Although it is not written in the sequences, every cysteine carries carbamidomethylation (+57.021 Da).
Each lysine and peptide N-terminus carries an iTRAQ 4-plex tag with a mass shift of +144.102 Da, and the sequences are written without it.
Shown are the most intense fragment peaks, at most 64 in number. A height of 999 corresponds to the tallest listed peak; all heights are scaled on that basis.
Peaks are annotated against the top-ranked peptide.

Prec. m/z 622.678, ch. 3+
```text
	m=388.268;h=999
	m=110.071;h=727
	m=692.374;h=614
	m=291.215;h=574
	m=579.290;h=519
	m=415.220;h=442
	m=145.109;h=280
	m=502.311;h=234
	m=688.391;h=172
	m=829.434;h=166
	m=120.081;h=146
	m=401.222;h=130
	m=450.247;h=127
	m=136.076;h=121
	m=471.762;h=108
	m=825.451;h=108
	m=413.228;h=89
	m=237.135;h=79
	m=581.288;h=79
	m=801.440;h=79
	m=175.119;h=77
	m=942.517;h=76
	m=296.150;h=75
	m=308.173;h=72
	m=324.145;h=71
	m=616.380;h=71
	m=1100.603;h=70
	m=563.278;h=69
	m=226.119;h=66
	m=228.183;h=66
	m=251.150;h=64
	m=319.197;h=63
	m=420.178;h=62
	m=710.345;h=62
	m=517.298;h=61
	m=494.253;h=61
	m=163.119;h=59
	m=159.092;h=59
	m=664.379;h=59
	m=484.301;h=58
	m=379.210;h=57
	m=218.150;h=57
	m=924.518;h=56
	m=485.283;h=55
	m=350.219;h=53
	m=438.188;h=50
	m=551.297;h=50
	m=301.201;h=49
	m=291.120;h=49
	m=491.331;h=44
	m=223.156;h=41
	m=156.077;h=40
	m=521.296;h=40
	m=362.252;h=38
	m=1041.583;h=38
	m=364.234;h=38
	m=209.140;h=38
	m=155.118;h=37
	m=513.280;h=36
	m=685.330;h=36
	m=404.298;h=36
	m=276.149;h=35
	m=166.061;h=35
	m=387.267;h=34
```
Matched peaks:
mz,ion
110.071,imm H
136.076,imm Y
145.109,tag ion
159.092,imm W
209.140,VH-CO internal
223.156,LH-CO internal
237.135,VH internal
251.150,LH internal
291.215,y1
296.150,HW-CO internal
308.173,b1
324.145,HW internal
350.219,HLV internal
364.234,LHL internal
379.210,b2
388.268,y2
413.228,y5++
415.220,b6++
438.188,HWN internal
450.247,b3
471.762,b7++
484.301,y3-H2O
485.283,y3-NH3
502.311,y3
521.296,b8++
551.297,a4
579.290,b4
664.379,a5
688.391,y4
692.374,b5
801.440,a6
825.451,y5
829.434,b6
924.518,y6
942.517,b7
1041.583,b8
What it could be:
  YAAELHLVHWNPK	0.99
Mods: only the fixed ones; Chemical formula: C83[13C]6H132N22[15N]2O20; From protein: Carbonic anhydrase 3 (Ca3, P16015); Residues: 114-126; Taxon: Mus musculus; Measured neutral mass: 1865.012 Da; Residues whose order the peaks leave open: none

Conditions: Origin (species): Mus musculus. The sample: material: sperm; itraq mix: Cmtm4 knockout and wild type. The peptides come from proteins digested with trypsin. Measured on Q Exactive.